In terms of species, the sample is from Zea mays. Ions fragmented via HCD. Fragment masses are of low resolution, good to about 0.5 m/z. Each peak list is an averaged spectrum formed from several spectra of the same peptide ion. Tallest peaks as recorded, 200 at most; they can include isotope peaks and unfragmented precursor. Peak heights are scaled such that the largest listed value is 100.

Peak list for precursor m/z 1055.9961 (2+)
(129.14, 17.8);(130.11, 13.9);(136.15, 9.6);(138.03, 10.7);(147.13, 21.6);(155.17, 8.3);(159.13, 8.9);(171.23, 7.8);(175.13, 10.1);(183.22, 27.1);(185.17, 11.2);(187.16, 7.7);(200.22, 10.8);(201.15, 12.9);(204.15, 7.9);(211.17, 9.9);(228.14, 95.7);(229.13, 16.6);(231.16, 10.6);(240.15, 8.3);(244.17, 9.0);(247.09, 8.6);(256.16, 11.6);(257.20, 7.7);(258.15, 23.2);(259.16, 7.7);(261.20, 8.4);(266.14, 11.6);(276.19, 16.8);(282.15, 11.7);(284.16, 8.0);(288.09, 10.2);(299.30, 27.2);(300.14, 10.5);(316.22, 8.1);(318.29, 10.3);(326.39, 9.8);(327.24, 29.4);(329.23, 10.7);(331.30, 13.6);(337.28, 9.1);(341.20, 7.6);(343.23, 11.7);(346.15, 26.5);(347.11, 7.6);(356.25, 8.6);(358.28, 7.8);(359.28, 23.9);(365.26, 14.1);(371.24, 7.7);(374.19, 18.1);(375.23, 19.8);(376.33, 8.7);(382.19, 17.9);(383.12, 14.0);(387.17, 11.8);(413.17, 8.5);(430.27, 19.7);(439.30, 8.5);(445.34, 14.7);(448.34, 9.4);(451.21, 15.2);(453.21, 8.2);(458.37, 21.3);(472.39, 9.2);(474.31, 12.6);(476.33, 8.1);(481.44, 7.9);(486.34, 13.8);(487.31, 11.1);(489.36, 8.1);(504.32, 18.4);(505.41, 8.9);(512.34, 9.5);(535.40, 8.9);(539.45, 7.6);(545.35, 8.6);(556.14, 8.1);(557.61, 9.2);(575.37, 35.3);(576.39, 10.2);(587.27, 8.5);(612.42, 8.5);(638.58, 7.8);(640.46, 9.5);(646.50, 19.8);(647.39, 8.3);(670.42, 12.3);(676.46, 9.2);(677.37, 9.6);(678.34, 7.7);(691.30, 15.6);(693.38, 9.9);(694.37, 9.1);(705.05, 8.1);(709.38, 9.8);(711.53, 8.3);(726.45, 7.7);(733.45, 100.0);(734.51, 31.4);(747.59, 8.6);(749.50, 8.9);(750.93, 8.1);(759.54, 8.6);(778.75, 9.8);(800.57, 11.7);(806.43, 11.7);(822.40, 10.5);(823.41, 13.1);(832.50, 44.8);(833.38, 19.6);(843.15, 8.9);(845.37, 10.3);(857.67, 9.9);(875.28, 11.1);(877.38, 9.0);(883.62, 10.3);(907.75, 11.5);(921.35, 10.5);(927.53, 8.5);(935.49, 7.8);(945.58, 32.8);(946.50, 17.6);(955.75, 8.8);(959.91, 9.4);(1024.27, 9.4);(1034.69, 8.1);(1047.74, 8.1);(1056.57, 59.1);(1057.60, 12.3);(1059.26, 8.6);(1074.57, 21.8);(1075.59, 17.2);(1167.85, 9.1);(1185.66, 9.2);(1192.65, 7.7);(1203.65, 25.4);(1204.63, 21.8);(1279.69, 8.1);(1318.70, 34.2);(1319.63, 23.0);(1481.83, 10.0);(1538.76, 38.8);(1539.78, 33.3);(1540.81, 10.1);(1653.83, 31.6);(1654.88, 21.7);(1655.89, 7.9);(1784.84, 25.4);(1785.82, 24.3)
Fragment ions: y1 (147.13), y2 (276.19), y3 (375.23), y4 (504.32), y5 (575.37), y6 (646.50), y7 (733.45), y8 (832.50), y9 (945.58), y10 (1074.57), y11 (1203.65), y12 (1318.70), y13 (1481.83), y14 (1538.76), y15 (1653.83), y16 (1784.84), b2 (129.14), b3 (228.14), b4 (327.24), b5 (458.37), b12 (1279.69), y2-H2O (258.15), y3-NH3 (358.28), y4-H2O (486.34), y9-H2O (927.53), y11-H2O (1185.66), b7-H2O (612.42), a3 (200.22), a4 (299.30), a5 (430.27), a6 (545.35), Y immonium (136.15), y5 13C (576.39), y6 13C (647.39), y7 13C (734.51), y8 13C (833.38), y9 13C (946.50), y10 13C (1075.59), y11 13C (1204.63), y12 13C (1319.63), y14 13C (1539.78), y15 13C (1654.88), y16 13C (1785.82)
ID: AGVVMDGYDEELVSAAEVEK
Confidence: confident
Modified residues: none; Elemental formula: C90H143N21O35S; Calculated mass: 2109.9776 Da; Share of listed intensity explained: 47%; Bonds covered: 18 of 19; Order taken from the database: A1-G2